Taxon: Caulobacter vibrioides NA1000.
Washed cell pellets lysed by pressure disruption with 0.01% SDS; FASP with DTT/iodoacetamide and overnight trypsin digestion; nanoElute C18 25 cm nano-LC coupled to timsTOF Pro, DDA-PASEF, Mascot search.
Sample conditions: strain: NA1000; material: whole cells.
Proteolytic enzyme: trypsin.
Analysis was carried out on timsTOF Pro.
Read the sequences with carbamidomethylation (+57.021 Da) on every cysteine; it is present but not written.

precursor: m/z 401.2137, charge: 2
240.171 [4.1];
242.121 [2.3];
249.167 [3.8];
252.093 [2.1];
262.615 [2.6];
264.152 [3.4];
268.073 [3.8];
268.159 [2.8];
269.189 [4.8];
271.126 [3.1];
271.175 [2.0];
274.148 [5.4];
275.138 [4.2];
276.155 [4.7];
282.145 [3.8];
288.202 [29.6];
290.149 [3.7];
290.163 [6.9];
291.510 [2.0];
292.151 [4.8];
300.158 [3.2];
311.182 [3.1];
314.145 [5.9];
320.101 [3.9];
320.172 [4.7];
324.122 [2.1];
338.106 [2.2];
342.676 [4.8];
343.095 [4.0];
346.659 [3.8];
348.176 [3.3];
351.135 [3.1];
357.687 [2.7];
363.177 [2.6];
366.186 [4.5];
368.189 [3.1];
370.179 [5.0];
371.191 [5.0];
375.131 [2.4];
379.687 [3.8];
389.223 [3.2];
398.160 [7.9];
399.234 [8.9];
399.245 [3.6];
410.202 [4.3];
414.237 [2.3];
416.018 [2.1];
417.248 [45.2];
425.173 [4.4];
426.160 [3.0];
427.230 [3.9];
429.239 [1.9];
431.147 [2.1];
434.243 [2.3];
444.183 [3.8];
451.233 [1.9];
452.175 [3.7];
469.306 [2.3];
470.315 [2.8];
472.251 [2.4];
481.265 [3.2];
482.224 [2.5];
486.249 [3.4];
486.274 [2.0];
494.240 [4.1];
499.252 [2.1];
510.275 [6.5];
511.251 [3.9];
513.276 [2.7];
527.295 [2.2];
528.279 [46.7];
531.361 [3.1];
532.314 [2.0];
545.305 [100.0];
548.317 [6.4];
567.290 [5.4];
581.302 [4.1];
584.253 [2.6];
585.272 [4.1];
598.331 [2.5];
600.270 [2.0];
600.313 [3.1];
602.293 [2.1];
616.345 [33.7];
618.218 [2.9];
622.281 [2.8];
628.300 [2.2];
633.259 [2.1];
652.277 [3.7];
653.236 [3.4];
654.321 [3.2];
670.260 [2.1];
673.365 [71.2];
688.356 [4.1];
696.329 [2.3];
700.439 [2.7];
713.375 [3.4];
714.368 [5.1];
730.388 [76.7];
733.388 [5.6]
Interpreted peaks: y2 at 288.20, y3 at 417.25, y4 at 545.31, y5 at 616.35, y6 at 673.37, y7 at 730.39, y2-NH3 at 271.18, y3-H2O at 399.23, y4-H2O at 527.30, y4-NH3 at 528.28, y4-H2O++ at 264.15, y5-H2O at 598.33, GGAQ internal at 314.15, QEI internal at 371.19
Best candidate: AGGAQEIR (99%)
Modifications: none; Formula: C32H56N12O12; Mass error: -1.5 ppm; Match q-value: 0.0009; From protein: Uncharacterized protein (CCNA_02295, A0A0H3C8Q2); Protein positions: 64-71; Species: Caulobacter vibrioides; Observed mass: 800.413 Da; Residues the ladder does not order: I7-R8